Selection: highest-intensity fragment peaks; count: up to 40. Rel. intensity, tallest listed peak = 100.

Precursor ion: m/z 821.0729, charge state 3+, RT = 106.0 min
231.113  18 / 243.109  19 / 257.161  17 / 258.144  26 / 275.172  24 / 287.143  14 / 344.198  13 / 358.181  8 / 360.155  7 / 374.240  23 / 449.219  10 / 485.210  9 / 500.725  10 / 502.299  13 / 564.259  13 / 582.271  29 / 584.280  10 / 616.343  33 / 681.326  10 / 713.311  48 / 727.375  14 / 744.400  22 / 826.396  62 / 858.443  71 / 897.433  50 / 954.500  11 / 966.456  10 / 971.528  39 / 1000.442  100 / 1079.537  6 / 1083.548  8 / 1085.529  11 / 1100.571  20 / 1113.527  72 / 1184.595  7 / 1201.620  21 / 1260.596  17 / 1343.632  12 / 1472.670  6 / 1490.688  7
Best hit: [+42.0106]-MIASHMIACLFTELNQNQVQK - confident
Modifications: acetylation on the N-terminus
Monoisotopic mass: 2460.1964 Da
Backbone bonds with an ion: 17 of 20
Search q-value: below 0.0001
From protein: Hexokinase-2 (Hk2, O08528)
Residues: 1-21
Precursor neutral mass: 2460.197 Da
Residues whose order the peaks leave open: M1-I2, S4-H5, Q20-K21
Fragment matches:
internal NQ	243.109
y2-H2O	257.161
y2-NH3	258.144
y2	275.172
b2	287.143
b3	358.181
y3	374.240
b8++	449.219
internal NQNQ	485.210
b9++	500.725
y4	502.299
b5-H2O	564.259
b5	582.271
y5	616.343
b12++	681.326
b6	713.311
y6-NH3	727.375
y6	744.400
b7	826.396
y7	858.443
b8	897.433
y8-NH3	954.500
y8	971.528
b9	1000.442
y9-NH3	1083.548
a10	1085.529
y9	1100.571
b10	1113.527
y10-NH3	1184.595
y10	1201.620
b11	1260.596
b12-H2O	1343.632
b13-H2O	1472.670
b13	1490.688

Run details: The analysed material came from Mus musculus. enzyme=trypsin. Measured on Q Exactive HF-X (HCD).